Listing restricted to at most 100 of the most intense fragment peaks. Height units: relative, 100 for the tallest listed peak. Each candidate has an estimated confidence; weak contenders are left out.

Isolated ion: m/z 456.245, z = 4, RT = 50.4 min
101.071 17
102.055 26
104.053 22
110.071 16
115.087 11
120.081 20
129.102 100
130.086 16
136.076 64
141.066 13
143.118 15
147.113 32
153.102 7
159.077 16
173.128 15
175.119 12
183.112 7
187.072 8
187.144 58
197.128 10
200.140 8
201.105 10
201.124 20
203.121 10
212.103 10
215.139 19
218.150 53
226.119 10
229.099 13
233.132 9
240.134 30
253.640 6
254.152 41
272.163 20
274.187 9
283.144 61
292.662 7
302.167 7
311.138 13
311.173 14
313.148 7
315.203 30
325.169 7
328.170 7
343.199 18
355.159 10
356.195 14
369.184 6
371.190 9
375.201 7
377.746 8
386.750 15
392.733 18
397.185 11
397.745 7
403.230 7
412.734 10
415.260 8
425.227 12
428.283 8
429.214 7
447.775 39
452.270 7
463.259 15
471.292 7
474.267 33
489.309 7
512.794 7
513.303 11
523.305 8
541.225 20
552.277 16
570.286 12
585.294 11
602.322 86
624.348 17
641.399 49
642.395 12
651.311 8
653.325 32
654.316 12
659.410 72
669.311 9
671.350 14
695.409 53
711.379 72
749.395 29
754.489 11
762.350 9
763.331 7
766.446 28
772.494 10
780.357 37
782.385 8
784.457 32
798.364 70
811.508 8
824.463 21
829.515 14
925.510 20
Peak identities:
147.11 → y1
218.15 → y2
315.20 → y3
624.35 → y6
711.38 → y7
356.20 → y7^2
824.46 → y8
412.73 → y8^2
925.51 → y9
463.26 → y9^2
512.79 → y10^2
570.29 → b5
129.10 → y1-18
130.09 → y1-17
200.14 → y2-18
201.12 → y2-17
253.64 → y5-17^2
240.13 → b2-18
226.12 → b4-18^2
552.28 → b5-18
325.17 → b6-18^2
102.06 → a1
313.15 → int PNT
328.17 → int PMV
397.19 → int STAH
429.21 → int TPMV
104.05 → imm. M
110.07 → imm. H
Likeliest peptide: EKPNTPMVTLSTAHPAK
Assignment confidence: 0.99
Lower-ranked matches: nothing close
PTMs: none
Chemical formula: C79H132N22O25S
Theoretical neutral mass: 1820.9455 Da
Explained intensity: 30%
Backbone bonds with an ion: 9 of 16
Measured neutral mass: 1820.951 Da
Residues the ladder does not order: E1-T5, P6-M7, T12-H14
Likely co-fragmented peptide: YFQAEVR [z=2] - y1 175.12, y2 274.19, b2 311.14, y3 403.23, y4 474.27, y5 602.32, y6 749.40

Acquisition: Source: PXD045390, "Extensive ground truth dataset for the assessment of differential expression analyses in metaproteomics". Protease for the digest: trypsin. Mass spectrometer: Orbitrap Exploris 480. Fragmentation method: HCD.